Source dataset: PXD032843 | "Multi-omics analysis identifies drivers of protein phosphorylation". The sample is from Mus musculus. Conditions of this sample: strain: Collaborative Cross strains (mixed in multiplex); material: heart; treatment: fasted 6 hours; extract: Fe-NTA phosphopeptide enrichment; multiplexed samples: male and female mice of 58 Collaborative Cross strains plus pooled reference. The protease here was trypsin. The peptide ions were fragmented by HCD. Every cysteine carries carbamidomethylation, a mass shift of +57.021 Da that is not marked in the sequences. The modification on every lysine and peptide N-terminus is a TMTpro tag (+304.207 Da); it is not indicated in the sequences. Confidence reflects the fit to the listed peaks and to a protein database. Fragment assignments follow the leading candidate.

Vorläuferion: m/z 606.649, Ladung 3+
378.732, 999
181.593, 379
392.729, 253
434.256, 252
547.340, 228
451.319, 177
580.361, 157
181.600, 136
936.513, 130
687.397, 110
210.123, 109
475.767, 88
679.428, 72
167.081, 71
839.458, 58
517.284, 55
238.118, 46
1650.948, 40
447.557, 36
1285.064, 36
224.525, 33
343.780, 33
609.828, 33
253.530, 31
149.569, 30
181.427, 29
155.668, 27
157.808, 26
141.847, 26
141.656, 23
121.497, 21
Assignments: 434.26: b1 | 451.32: y1 | 517.28: y6^2+ | 547.34: b2 | 580.36: y2 | 679.43: y3 | 687.40: b4-H3PO4 | 839.46: y4 | 936.51: y5
Suggested sequence: EIAS[Phospho]PPCVEK
Chance of being right: 99%
Elemental formula: C64[13C]14H131N14[15N]4O26PS
Bonds covered: 8 of 9
Protein's organism: Mus musculus
Precursor neutral mass: 1816.925 Da